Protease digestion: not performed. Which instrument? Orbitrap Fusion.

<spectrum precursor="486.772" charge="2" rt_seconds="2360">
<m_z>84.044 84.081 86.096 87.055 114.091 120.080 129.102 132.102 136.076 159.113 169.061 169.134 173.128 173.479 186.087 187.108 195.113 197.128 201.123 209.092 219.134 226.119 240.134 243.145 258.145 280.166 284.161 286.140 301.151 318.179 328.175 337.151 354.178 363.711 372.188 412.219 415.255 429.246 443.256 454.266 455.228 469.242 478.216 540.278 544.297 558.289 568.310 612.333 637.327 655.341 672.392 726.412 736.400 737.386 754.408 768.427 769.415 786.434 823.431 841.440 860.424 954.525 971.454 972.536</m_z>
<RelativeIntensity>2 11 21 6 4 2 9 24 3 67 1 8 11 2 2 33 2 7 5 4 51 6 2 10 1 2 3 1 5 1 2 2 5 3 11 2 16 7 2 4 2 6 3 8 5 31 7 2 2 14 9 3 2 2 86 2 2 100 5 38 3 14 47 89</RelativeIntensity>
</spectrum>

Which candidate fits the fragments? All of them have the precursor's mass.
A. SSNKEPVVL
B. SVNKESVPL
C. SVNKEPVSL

C, i.e. SVNKEPVSL. Match counts for b and y ions: 3 for A, 11 for B and 15 for C.

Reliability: very strong, 99%
Marked peaks: 132.102: y1 | 219.134: y2 | 415.255: y4 | 544.297: y5 | 672.392: y6 | 786.434: y7 | 443.256: y8++ | 187.108: b2 | 301.151: b3 | 429.246: b4 | 558.289: b5 | 655.341: b6 | 328.175: b6++ | 754.408: b7 | 841.440: b8 | 114.091: y1-H2O | 201.123: y2-H2O | 768.427: y7-H2O | 769.415: y7-NH3 | 412.219: b4-NH3 | 540.278: b5-H2O | 637.327: b6-H2O | 736.400: b7-H2O | 737.386: b7-NH3 | 823.431: b8-H2O | 159.113: a2 | 726.412: a7 | 972.536: precursor | 169.134: internal-PV-CO | 197.128: internal-PV | 240.134: internal-KE-H2O | 243.145: internal-NK | 258.145: internal-KE | 284.161: internal-PVS | 354.178: internal-NKE-H2O | 372.188: internal-NKE | 454.266: internal-KEPV | 469.242: internal-NKEP | 84.044: Imm-E-H2O | 84.081: Imm-K-NH3 | 86.096: Imm-L/I | 87.055: Imm-N